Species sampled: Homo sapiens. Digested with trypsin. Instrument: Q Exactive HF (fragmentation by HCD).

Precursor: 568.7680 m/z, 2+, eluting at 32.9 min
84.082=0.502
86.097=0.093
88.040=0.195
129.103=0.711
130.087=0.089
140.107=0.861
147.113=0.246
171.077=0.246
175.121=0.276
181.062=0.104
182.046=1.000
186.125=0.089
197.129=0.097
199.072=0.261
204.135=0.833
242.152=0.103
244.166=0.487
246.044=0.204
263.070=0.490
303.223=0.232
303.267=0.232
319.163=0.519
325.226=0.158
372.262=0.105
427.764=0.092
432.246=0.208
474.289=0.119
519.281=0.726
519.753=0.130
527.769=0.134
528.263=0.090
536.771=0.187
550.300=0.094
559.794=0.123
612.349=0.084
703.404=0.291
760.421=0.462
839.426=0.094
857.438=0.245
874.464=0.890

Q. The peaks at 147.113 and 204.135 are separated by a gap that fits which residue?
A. Peak-to-peak difference 57.022; matches glycine (G), residue mass 57.021.

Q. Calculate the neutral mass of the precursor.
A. 1135.521 Da, calculated as (m/z − 1.00728) × 2.

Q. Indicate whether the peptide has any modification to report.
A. Yes: oxidation on M2 and propionylation on K5.

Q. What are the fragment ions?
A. 84.082 is imm K-17, 86.097 is imm L/I, 88.040 is a1, 129.103 is y1-18, 130.087 is y1-17, 147.113 is y1, 186.125 is y2-18, 199.072 is b2-64, 204.135 is y2, 242.152 is internal GK[Propionyl], 263.070 is b2, 319.163 is y3, 432.246 is y4, 519.281 is y5, 536.771 is prec-64^2+, 703.404 is y6, 760.421 is y7, 857.438 is y8-17, 874.464 is y8

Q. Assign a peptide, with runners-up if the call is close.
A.
1. DM[Oxidation]NGK[Propionyl]SLDGK | 90%

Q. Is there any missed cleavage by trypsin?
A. No.